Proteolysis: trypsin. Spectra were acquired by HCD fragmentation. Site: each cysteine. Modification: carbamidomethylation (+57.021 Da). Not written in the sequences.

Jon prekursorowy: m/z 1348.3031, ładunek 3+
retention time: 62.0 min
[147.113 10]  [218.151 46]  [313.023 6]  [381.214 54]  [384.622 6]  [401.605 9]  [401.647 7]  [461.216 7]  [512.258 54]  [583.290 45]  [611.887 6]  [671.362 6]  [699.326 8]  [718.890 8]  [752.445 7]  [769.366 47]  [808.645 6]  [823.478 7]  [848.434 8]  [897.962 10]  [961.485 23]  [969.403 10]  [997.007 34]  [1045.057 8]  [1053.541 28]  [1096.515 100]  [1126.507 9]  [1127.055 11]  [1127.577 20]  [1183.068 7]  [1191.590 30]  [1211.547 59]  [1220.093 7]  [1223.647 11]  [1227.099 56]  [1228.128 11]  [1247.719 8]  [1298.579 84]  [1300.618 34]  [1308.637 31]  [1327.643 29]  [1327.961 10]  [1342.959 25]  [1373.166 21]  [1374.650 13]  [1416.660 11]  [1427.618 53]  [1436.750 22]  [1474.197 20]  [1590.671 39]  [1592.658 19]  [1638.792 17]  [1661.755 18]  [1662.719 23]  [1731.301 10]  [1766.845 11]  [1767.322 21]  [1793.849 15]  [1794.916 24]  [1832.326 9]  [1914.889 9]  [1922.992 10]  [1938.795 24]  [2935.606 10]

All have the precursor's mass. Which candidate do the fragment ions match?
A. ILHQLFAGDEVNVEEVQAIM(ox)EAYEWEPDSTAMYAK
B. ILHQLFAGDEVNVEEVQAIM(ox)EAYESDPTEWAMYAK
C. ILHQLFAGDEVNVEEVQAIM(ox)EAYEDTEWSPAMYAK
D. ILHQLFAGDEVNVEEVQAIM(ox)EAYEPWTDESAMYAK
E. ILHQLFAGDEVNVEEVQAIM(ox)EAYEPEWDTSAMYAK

B, that is, ILHQLFAGDEVNVEEVQAIM(ox)EAYESDPTEWAMYAK. b and y ion matches: 22 for A, 27 for B, 22 for C, 22 for D and 22 for E.

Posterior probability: 99%
Peak annotations:
147.113: y1
218.151: y2
381.214: y3
512.258: y4
583.290: y5
718.890: b13²⁺
752.445: b6
769.366: y6
823.478: b7
961.485: b17²⁺
969.403: y16²⁺
997.007: b18²⁺
1053.541: b19²⁺
1096.515: y9
1127.055: b20²⁺
1183.068: b21-NH3²⁺
1191.590: b21²⁺
1211.547: y10
1223.647: b11
1227.099: b22²⁺
1298.579: y11
1308.637: b23²⁺
1373.166: b24²⁺
1416.660: b25²⁺
1427.618: y12
1436.750: b13
1474.197: b26²⁺
1590.671: y13
1767.322: y31-H2O²⁺